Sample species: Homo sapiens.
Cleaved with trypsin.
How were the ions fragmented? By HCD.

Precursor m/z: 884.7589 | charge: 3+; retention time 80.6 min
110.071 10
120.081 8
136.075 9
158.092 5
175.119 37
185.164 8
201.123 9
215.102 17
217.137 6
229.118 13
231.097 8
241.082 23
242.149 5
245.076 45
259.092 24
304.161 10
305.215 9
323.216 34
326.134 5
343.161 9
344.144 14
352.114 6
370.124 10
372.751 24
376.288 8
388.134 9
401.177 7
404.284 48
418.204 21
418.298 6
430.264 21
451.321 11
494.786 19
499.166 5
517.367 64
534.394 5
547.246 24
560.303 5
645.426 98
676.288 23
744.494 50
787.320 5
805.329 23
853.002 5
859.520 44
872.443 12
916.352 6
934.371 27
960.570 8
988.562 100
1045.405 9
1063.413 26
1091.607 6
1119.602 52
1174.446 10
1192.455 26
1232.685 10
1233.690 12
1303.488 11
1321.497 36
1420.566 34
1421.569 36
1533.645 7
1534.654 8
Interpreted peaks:
175.119,y1
304.161,y2
418.204,y3
547.246,y4
676.288,y5
805.329,y6
934.371,y7
1063.413,y8
1192.455,y9
1321.497,y10
1420.566,y11
1533.645,y12
404.284,b1
517.367,b2
645.426,b3
744.494,b4
859.520,b5
988.562,b6
1119.602,b7
1232.685,b8
158.092,y1-NH3
401.177,y3-NH3
787.320,y6-H2O
1045.405,y8-H2O
1174.446,y9-H2O
1303.488,y10-H2O
376.288,a1
960.570,a6
1091.607,a7
201.123,internal-VE-CO
215.102,internal-VD
229.118,internal-VE
231.097,internal-EE-CO
241.082,internal-EE-H2O
242.149,internal-IQ
245.076,internal-DE
259.092,internal-EE
326.134,internal-VDE-H2O
343.161,internal-QVD
344.144,internal-VDE
370.124,internal-EEE-H2O
388.134,internal-EEE
305.215,intact tag
1233.690,b8 isotope
1421.569,y11 isotope
1534.654,y12 isotope
Sequences that fit:
1) (tmtpro)-VIQVDEMIVEEEEEEENER (confidence 99%)
PTMs: a TMTpro tag on the N-terminus; Chemical formula: C104[13C]7H179N25[15N]2O45S; Calculated mass: 2651.2445 Da; Error: +3.9 ppm; Share of listed intensity explained: 84%; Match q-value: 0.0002; Protein match: Borealin (CDCA8, Q53HL2); Position in protein: 116-134; Species: Homo sapiens; Observed mass: 2651.255 Da; Order not shown by the fragments: none